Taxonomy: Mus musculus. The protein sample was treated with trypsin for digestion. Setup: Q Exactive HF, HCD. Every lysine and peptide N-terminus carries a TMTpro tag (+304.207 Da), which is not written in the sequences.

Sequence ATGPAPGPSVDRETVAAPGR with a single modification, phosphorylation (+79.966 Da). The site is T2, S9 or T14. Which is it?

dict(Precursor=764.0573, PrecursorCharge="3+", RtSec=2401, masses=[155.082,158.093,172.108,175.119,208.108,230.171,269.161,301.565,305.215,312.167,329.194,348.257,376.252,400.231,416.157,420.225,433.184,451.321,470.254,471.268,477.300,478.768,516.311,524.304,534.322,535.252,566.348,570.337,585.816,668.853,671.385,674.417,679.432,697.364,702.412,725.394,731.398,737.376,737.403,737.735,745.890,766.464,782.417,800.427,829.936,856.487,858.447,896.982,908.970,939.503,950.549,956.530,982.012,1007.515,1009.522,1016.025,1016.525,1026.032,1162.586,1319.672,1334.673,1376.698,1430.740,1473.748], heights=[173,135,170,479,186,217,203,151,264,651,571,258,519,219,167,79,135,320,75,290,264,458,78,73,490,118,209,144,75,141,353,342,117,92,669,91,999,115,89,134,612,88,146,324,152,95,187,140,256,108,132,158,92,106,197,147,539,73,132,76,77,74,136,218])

The modification is on S9: ATGPAPGPS[Phospho]VDRETVAAPGR. Ion evidence (y9++ at 478.768, y7 at 671.385 and y8 at 800.427) fits S9, not T14. The signal assigned to b2 at 477.300, b3 at 534.322 and b5 at 702.412 is compatible with S9 and not with T2.

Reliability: almost certain, 99%
Matched peaks:
155.082 int. GP
158.093 y1-NH3
175.119 y1
305.215 whole tag
312.167 y3-NH3
329.194 y3
348.257 a1
376.252 b1
400.231 y4
420.225 int. PAPGP
470.254 y9-NH3++
471.268 y5
477.300 b2
478.768 y9++
516.311 b3-H2O
534.322 b3
570.337 y6
585.816 y11++
668.853 y13-H3PO4++
671.385 y7
674.417 a5
697.364 y14-H3PO4++
702.412 b5
731.398 precursor-H3PO4+++
745.890 y15-H3PO4++
782.417 y8-H2O
800.427 y8
829.936 y17-H3PO4++
856.487 b7
858.447 y18-H3PO4++
896.982 b16-H3PO4++
908.970 y19-H3PO4++
939.503 y9-NH3
956.530 y9